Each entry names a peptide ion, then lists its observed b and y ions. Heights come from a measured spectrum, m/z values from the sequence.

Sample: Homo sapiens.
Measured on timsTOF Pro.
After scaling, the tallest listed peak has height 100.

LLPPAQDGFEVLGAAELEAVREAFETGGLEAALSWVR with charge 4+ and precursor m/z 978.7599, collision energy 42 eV
m=460.2667 h=100 [y3], m=620.3766 h=96 [b6], m=630.3408 h=85 [y12(2+)], m=731.4199 h=84 [y6], m=939.4935 h=76 [b9], m=735.4036 h=75 [b7], m=547.2987 h=61 [y4], m=1434.7244 h=11 [b28(2+)]

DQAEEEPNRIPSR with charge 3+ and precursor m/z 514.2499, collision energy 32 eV
m=549.2885 h=100 [y9(2+)], m=314.6981 h=94 [y5(2+)], m=420.2459 h=86 [y7(2+)], m=649.3284 h=86 [y11(2+)], m=315.1299 h=76 [b3], m=484.7672 h=63 [y8(2+)], m=472.2878 h=62 [y4], m=613.8098 h=58 [y10(2+)]
m=359.2037 h=55 [y3], m=591.7729 h=16 [b10(2+)], m=180.1055 h=6 [y3(2+)], m=913.3534 h=6 [b8]

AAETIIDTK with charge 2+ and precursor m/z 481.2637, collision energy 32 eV
m=248.1605 h=100 [y2], m=690.4033 h=91 [y6], m=363.1874 h=87 [y3], m=589.3555 h=77 [y5], m=373.1718 h=67 [b4], m=476.2715 h=42 [y4], m=819.4458 h=32 [y7]

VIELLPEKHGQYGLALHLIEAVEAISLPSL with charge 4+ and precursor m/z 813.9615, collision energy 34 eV
m=316.1867 h=100 [y3], m=1163.1519 h=57 [b21(2+)], m=824.9565 h=53 [b15(2+)], m=1127.6333 h=51 [b20(2+)], m=1063.1121 h=49 [b19(2+)], m=746.4245 h=47 [y14(2+)], m=732.8959 h=46 [b13(2+)], m=455.2864 h=41 [b4]
m=516.3028 h=36 [y5], m=1312.7260 h=33 [b24(2+)], m=429.2708 h=33 [y4], m=1006.5700 h=32 [b18(2+)], m=1097.6095 h=28 [y21(2+)], m=568.3705 h=25 [b5], m=1212.6862 h=23 [b22(2+)], m=1277.2074 h=20 [b23(2+)]

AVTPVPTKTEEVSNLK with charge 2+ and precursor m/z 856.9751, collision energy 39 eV
m=560.3402 h=100 [y5], m=794.4771 h=73 [b8], m=461.2718 h=62 [y4], m=1245.6685 h=62 [y11], m=374.2398 h=55 [y3], m=1148.6157 h=46 [y10]

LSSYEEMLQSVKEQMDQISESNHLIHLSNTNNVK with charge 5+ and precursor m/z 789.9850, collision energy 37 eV
m=795.9210 h=100 [y14(2+)], m=513.7700 h=79 [y9(2+)], m=689.3577 h=74 [y6], m=1082.0431 h=64 [y19(2+)], m=1252.7008 h=56 [y11], m=889.4738 h=50 [y8], m=1433.2117 h=50 [y25(2+)], m=776.3897 h=50 [y7]
m=1024.5297 h=49 [y18(2+)], m=840.3444 h=47 [b7], m=860.4423 h=47 [y15(2+)], m=1026.5327 h=40 [y9], m=695.3835 h=22 [y12(2+)]

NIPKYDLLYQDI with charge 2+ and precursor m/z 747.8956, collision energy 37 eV
m=731.3723 h=100 [b6], m=247.1288 h=87 [y2], m=1248.6624 h=76 [b10], m=538.2507 h=66 [y4], m=764.4189 h=62 [y6], m=957.5404 h=55 [b8], m=1120.6038 h=50 [b9], m=1267.6569 h=38 [y10]
m=844.4564 h=27 [b7]

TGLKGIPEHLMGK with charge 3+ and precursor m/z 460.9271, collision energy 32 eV
m=293.1625 h=100 [y5(2+)], m=335.1747 h=75 [y3], m=457.2769 h=66 [b5], m=400.2554 h=54 [b4], m=796.4564 h=52 [b8], m=570.3610 h=46 [b6], m=585.3177 h=43 [y5], m=981.5186 h=38 [y9]
m=811.4131 h=27 [y7], m=714.3604 h=18 [y6]

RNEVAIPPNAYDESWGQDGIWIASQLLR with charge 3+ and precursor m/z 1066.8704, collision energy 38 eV
m=1256.5983 h=100 [b22(2+)], m=401.2871 h=69 [y3], m=616.3777 h=59 [y5], m=1225.6324 h=58 [b11], m=1292.1168 h=54 [b23(2+)], m=1258.6139 h=53 [y22(2+)], m=683.3835 h=44 [b6], m=1107.0165 h=43 [b20(2+)]
m=288.2030 h=28 [y2], m=687.4148 h=28 [y6], m=986.5782 h=23 [y8], m=800.4988 h=9 [y7]

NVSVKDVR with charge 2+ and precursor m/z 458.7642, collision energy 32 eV
m=274.1874 h=100 [y2], m=214.1186 h=90 [b2], m=703.4097 h=90 [y6], m=802.4781 h=87 [y7], m=643.3409 h=75 [b6], m=389.2143 h=58 [y3], m=616.3777 h=54 [y5], m=517.3093 h=44 [y4]
m=742.4094 h=44 [b7]

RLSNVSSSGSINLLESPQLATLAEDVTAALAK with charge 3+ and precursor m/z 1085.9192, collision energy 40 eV
m=658.3519 h=100 [b13(2+)], m=601.8098 h=84 [b12(2+)], m=402.2711 h=78 [y4], m=1027.5726 h=69 [y20(2+)], m=788.4512 h=68 [y8], m=473.3082 h=65 [y5], m=1027.5475 h=65 [b20(2+)], m=714.8939 h=61 [b14(2+)]
m=822.9312 h=59 [b16(2+)], m=992.0289 h=59 [b19(2+)], m=1078.0713 h=56 [b21(2+)], m=779.4152 h=54 [b15(2+)], m=331.2340 h=53 [y3], m=1134.6133 h=53 [b22(2+)], m=917.4938 h=47 [y9], m=935.4869 h=43 [b18(2+)]
m=806.4512 h=41 [y16(2+)], m=1273.6998 h=40 [y13], m=1101.6150 h=36 [y11], m=574.3559 h=35 [y6], m=849.9673 h=34 [y17(2+)], m=988.5309 h=33 [y10], m=1202.6627 h=32 [y12], m=673.4243 h=30 [y7]
m=975.4854 h=30 [b10], m=1170.1318 h=29 [b23(2+)], m=744.3999 h=28 [b7], m=1202.6124 h=25 [b12], m=1088.5695 h=18 [b11], m=1557.8231 h=16 [b15]

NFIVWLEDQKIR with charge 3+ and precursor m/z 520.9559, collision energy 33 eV
m=902.4771 h=100 [b7], m=394.7167 h=73 [y6(2+)], m=901.5101 h=48 [y7], m=650.3746 h=46 [y10(2+)], m=544.3566 h=45 [y4], m=416.2980 h=42 [y3], m=659.3835 h=35 [y5], m=788.4261 h=33 [y6]
m=375.2027 h=30 [b3], m=1087.5895 h=23 [y8], m=1186.6578 h=20 [y9]

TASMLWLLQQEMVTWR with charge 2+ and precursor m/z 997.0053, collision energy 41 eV
m=821.3975 h=100 [y6], m=692.3549 h=86 [y5], m=803.4120 h=76 [b7], m=504.2487 h=65 [b5], m=916.4961 h=62 [b8], m=949.4560 h=50 [y7], m=462.2459 h=46 [y3], m=690.3279 h=40 [b6]
m=1077.5146 h=39 [y8], m=561.3143 h=34 [y4]